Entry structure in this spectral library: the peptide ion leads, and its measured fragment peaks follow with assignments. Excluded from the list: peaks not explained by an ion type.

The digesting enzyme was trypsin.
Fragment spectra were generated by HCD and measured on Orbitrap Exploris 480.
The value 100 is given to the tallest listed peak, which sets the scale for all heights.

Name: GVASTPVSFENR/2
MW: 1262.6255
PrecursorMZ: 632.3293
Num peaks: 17
120.082 8 F immonium
129.103 35 a2
157.098 24 b2
175.120 10 y1
228.136 13 b3
289.164 6 y2
398.206 8 b5-18
424.718 17 y7^2+
466.236 13 y8-18^2+
623.307 9 precursor-18^2+
623.798 6 precursor-17^2+
652.308 20 y5
751.380 8 y6
848.431 100 y7
949.476 14 y8
1036.506 20 y9
1107.543 14 y10
ID confidence: 0.90

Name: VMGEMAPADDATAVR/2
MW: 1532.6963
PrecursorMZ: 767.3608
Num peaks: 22
104.054 4 M immonium
175.121 4 y1
187.073 2 internal GE
203.122 17 a2
231.118 9 b2
288.139 7 b3
318.113 15 internal MGE
389.152 6 internal GEMA
417.179 6 b4
449.155 3 internal MGEM
458.232 7 y9^2+
493.751 2 y10^2+
517.309 7 y5
619.264 2 b6
632.340 7 y6
747.368 2 y7
818.404 4 y8
915.459 100 y9
986.497 29 y10
1117.536 18 y11
1246.589 2 y12
1303.604 19 y13
ID confidence: 0.99

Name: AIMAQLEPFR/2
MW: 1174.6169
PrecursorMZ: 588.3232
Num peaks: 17
101.072 17 Q immonium
102.056 15 E immonium
104.053 42 M immonium
120.081 70 F immonium
157.134 88 a2
175.091 15 internal MA-28
175.121 42 y1
185.130 64 b2
203.085 15 internal MA
316.172 17 b3
386.215 15 y6-18^2+
419.243 50 y3
548.284 42 y4
661.372 66 y5
789.430 73 y6
860.467 100 y7
991.509 98 y8
ID confidence: 0.90

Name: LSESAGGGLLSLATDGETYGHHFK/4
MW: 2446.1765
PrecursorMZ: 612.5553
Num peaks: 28
120.081 25 F immonium
129.103 23 y1-18
136.076 16 Y immonium
147.113 17 y1
173.129 64 a2
201.124 54 b2
294.183 24 y2
431.242 24 y3
595.768 26 y10^2+
625.322 28 y5
641.285 30 b8-18
646.292 59 y11^2+
659.300 33 b8
672.810 34 y12-18^2+
681.811 100 y12^2+
738.349 35 y13^2+
754.377 26 b9-18
772.389 42 b9
772.869 22 y14-18^2+
773.377 35 y14-18^2+ isotope
781.867 74 y14^2+
788.383 18 y6
829.399 19 y15-18^2+
838.408 22 y15^2+
889.443 32 y7
1075.500 31 y9
1190.525 26 y10
1291.587 24 y11
ID confidence: 0.99

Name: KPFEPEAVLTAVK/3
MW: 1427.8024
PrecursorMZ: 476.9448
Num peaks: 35
102.055 18 E immonium
120.081 11 F immonium
129.103 22 y1-18
130.087 7 y1-17
143.118 18 internal AV-28
147.113 22 y1
171.114 8 internal AV
173.093 7 internal TA
199.109 8 internal EP-28
226.157 8 b2
227.104 19 internal EP
246.183 13 y2
268.168 11 internal LTA-18
286.180 5 internal LTA
298.143 7 internal PEA
300.163 6 b5^2+
317.221 19 y3
355.214 9 b3-18
373.228 6 b3
374.174 17 internal PFE
385.247 8 internal AVLT
418.268 63 y4
484.259 12 b4-18
502.268 59 b4
513.345 8 y5-18
531.352 100 y5
599.320 16 b5
630.421 39 y6
701.459 37 y7
710.349 6 b6-18
728.365 48 b6
781.387 15 b7-18
799.402 72 b7
880.463 6 b8-18
898.472 26 b8
ID confidence: 0.99

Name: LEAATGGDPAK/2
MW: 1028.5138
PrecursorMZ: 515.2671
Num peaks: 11
129.103 66 y1-18
130.087 19 y1-17
147.113 51 y1
215.140 63 a2
243.136 54 b2
314.173 22 b3
315.205 57 y3
544.278 25 y6
645.323 45 y7
716.361 28 y8
787.399 100 y9
ID confidence: 0.99